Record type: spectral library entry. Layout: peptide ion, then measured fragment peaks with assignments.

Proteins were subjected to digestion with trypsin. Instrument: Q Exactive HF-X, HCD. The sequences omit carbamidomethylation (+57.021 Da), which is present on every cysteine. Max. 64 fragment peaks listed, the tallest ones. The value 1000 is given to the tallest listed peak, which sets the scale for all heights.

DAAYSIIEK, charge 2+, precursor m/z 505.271
[102.057]=45 "E immonium"
[104.055]=48
[110.073]=72
[120.083]=157
[129.104]=399 "y1-H2O+"
[130.088]=163 "y1-NH3+"
[136.078]=474 "Y immonium"
[141.068]=117
[147.115]=312 "y1+"
[159.079]=1000 "a2+"
[159.094]=85
[170.094]=70
[173.130]=52 "SI-CO internal"
[175.122]=68
[181.063]=99
[187.074]=984 "b2+"
[187.147]=77
[198.090]=43
[199.184]=165 "II-CO internal"
[201.127]=68 "SI internal"
[204.137]=86
[207.116]=126 "AY-CO internal"
[213.090]=81
[215.143]=58
[217.140]=41
[227.179]=56 "II internal"
[235.110]=48 "AY internal"
[240.138]=40
[249.126]=43
[249.162]=66
[250.122]=117
[258.111]=228 "b3+"
[258.147]=111 "y2-H2O+"
[262.088]=63
[276.159]=186 "y2+"
[278.118]=48
[304.133]=46 "AYS-H2O internal"
[314.212]=41 "SII internal"
[322.145]=60 "AYS internal"
[333.196]=126
[346.182]=101 "YSI-H2O internal"
[364.193]=60 "YSI internal"
[372.232]=45
[389.246]=196 "y3+"
[417.220]=86
[435.229]=52 "AYSI internal"
[456.213]=75
[484.293]=42
[492.301]=86
[502.331]=79 "y4+"
[519.277]=49
[543.799]=40
[589.365]=369 "y5+"
[607.330]=77
[620.328]=85
[634.368]=49
[731.369]=58
[748.388]=64
[752.429]=382 "y6+"
[769.435]=61
[770.393]=152
[796.409]=40
[823.467]=389 "y7+"
[883.479]=69
ID confidence: 99%

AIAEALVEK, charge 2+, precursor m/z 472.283
[102.057]=38 "E immonium"
[120.083]=497
[129.104]=238 "y1-H2O+"
[130.088]=106 "y1-NH3+"
[136.078]=83
[143.120]=219
[147.115]=205 "y1+"
[157.136]=770 "a2+"
[171.115]=144
[173.094]=36
[173.131]=35
[175.089]=89
[185.131]=235 "b2+"
[190.089]=39
[197.131]=42
[199.074]=66
[201.090]=89
[201.126]=145
[216.137]=60
[217.102]=58
[229.121]=75
[234.148]=204
[235.111]=1000
[258.148]=53 "y2-H2O+"
[260.200]=46
[263.106]=156
[272.128]=94 "AEA internal"
[276.160]=66 "y2+"
[300.160]=42
[301.118]=33
[312.159]=35
[331.165]=58
[340.155]=42
[348.193]=178
[357.219]=41 "y3-H2O+"
[369.182]=76
[375.229]=78 "y3+"
[385.212]=91 "b4+"
[419.231]=142
[436.251]=270
[454.276]=45
[461.278]=162
[463.265]=37
[464.265]=85
[482.268]=81
[484.283]=45
[488.316]=33 "y4+"
[504.272]=52
[516.241]=32
[517.227]=39
[534.259]=389
[559.352]=99 "y5+"
[574.364]=115
[595.352]=46
[663.318]=55
[681.329]=375
[688.397]=81 "y6+"
[704.393]=53
[759.435]=431 "y7+"
[772.429]=32
[773.420]=36
[800.426]=271
[871.494]=52
[902.459]=37
ID confidence: 99%